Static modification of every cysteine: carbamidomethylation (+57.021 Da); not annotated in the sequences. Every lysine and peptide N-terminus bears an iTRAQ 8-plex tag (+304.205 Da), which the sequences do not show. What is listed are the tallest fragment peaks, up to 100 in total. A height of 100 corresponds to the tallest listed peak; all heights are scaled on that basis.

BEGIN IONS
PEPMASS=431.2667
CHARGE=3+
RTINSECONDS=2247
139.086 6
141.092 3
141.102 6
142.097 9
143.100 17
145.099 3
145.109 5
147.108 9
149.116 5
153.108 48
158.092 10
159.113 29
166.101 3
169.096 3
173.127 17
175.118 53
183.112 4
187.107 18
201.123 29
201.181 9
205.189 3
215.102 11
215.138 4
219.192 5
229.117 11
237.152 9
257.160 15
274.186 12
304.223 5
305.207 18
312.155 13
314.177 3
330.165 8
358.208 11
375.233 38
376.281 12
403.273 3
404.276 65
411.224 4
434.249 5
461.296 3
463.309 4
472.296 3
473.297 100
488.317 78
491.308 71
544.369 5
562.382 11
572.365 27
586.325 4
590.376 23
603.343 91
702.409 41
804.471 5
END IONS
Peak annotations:
mz,ion
175.118,y1 +R
274.186,y2 +V
375.233,y3 +T
488.317,y4 +L
603.343,y5 +D
702.409,y6 +V
404.276,b1 +V
491.308,b2 +S
590.376,b3 +V
804.471,b5 +VD
158.092,y1-NH3
257.160,y2-NH3
358.208,y3-NH3
473.297,b2-H2O
572.365,b3-H2O
376.281,a1
463.309,a2
562.382,a3
159.113,internal SV-CO
169.096,internal SV-H2O
173.127,internal TV-CO
183.112,internal TV-H2O
187.107,internal SV
201.123,internal TV
215.102,internal VD
215.138,internal LT
229.117,internal DL
312.155,internal DLT-H2O
330.165,internal DLT
Ranking:
* VSVVDLTVR (very strong)
Mods: only the fixed ones | Monoisotopic mass: 1290.7814 Da | Error: -2.4 ppm | Matched intensity: 81% | Bonds covered: 8 of 8 | Observed mass: 1290.778 Da

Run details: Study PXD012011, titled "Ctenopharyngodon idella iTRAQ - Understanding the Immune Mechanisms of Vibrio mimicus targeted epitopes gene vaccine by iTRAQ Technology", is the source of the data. Sample organism: Ctenopharyngodon idella. Protein extraction, trypsin digestion, iTRAQ 8-plex labelling (119, 121), strong cation exchange fractionation into 12 fractions, C18 desalting, nano-LC-MS/MS. Protease used: trypsin. Spectrometer: Q Exactive.